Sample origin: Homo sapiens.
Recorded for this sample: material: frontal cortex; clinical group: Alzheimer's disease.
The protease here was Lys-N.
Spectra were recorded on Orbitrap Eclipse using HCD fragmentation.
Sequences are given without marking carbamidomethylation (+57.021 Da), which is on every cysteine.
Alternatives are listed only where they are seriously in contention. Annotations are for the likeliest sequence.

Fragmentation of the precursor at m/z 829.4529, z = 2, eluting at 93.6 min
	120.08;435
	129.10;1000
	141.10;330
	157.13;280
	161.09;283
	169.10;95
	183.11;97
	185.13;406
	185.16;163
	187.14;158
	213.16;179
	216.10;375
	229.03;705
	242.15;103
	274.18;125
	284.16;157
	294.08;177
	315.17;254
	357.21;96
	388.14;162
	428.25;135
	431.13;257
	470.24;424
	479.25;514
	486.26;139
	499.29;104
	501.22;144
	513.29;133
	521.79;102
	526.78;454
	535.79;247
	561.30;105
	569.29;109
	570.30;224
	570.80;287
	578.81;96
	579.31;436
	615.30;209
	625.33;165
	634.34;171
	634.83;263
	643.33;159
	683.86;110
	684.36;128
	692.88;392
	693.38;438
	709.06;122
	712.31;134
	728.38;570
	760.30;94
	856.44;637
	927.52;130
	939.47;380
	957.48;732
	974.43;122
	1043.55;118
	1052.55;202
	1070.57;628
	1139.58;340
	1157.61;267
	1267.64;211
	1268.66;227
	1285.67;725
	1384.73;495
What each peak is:
* 161.09 = y2 +AA
* 274.18 = y3 +L
* 357.21 = b3 +KVE
* 486.26 = b4 +E
* 615.30 = b5 +E
* 728.38 = b6 +I
* 856.44 = b7 +Q
* 957.48 = b8 +T
* 479.25 = b8^2+
* 1070.57 = b9 +L
* 535.79 = b9^2+
* 1157.61 = b10 +S
* 579.31 = b10^2+
* 1285.67 = b11 +Q
* 643.33 = b11^2+
* 1384.73 = b12 +V
* 692.88 = b12^2+
* 939.47 = b8-18
* 470.24 = b8-18^2+
* 1052.55 = b9-18
* 526.78 = b9-18^2+
* 1139.58 = b10-18
* 570.30 = b10-18^2+
* 570.80 = b10-17^2+
* 1267.64 = b11-18
* 1268.66 = b11-17
* 634.34 = b11-18^2+
* 634.83 = b11-17^2+
* 683.86 = b12-18^2+
* 684.36 = b12-17^2+
* 157.13 = int(LA-28)
* 185.13 = int(LA)
* 185.16 = int(VL-28)
* 213.16 = int(VL)
* 216.10 = int(SQ)
* 242.15 = int(IQ)
* 315.17 = int(SQV)
* 388.14 = int(EEE)
* 428.25 = int(LSQV)
* 501.22 = int(EEEI)
* 693.38 = b12^2+ isotope
ID: KVEEEIQTLSQVLAA (99%)
PTMs: none
Elemental formula: C72H124N18O26
Calculated mass: 1656.8934 Da
Precursor error: -1.3 ppm
Cleavages seen: 11 of 14
From protein: Tumor protein D52 (TPD52, P55327)
Position in protein: 85-99
Observed mass: 1656.891 Da
Order not fixed by the main ion series: K1-E3